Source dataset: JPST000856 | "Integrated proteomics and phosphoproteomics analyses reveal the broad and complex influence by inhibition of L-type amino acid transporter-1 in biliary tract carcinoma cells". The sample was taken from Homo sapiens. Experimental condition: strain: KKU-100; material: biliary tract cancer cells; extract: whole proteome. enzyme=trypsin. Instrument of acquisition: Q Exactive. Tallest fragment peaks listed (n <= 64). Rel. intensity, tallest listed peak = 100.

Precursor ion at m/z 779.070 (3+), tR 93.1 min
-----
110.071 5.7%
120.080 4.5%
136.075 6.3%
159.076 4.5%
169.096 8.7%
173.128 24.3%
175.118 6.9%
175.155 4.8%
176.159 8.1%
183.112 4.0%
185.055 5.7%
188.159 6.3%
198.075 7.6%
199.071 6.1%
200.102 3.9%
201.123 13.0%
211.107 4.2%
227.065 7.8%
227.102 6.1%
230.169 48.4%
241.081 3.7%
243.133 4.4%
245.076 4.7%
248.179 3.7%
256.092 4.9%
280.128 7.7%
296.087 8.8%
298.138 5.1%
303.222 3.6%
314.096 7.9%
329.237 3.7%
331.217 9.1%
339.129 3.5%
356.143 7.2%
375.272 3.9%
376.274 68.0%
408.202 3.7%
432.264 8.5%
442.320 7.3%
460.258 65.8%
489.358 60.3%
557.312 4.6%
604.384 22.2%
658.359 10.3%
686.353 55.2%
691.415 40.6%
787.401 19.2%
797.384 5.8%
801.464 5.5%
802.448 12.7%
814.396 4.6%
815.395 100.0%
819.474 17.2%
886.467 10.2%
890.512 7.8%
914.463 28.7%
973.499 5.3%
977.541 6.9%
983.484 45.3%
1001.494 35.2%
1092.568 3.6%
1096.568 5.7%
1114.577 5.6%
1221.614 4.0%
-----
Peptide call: (tmt)-TEPEEVSIEDSAQSDLK(tmt)
Estimated probability: 0.99
Modified residues: a TMT 6/10/11-plex tag on the N-terminus and a TMT 6/10/11-plex tag on K17
Formula: C93[13C]8H165N21[15N]2O39
Matched intensity: 85%
Bonds covered: 16 of 16
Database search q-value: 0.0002
Organism: Homo sapiens
Fragment annotation: int. SA at 159.076, int. SI-CO at 173.128, int. SI-H2O at 183.112, int. AQ at 200.102, int. SI at 201.123, int. ED-H2O at 227.065, int. EP at 227.102, whole tag at 230.169, int. IE at 243.133, int. ED at 245.076, a1 at 303.222, b1 at 331.217, int. EPE at 356.143, y1 at 376.274, a2 at 432.264, b2 at 460.258, y2 at 489.358, b3 at 557.312, y3 at 604.384, a4 at 658.359, b4 at 686.353, y4 at 691.415, a5 at 787.401, b5-H2O at 797.384, y5-H2O at 801.464, y5-NH3 at 802.448, b5 at 815.395, y5 at 819.474, a6 at 886.467, y6 at 890.512, b6 at 914.463, a7 at 973.499, y7 at 977.541, b7-H2O at 983.484, b7 at 1001.494, y8 at 1092.568, b8-H2O at 1096.568, b8 at 1114.577, y9 at 1221.614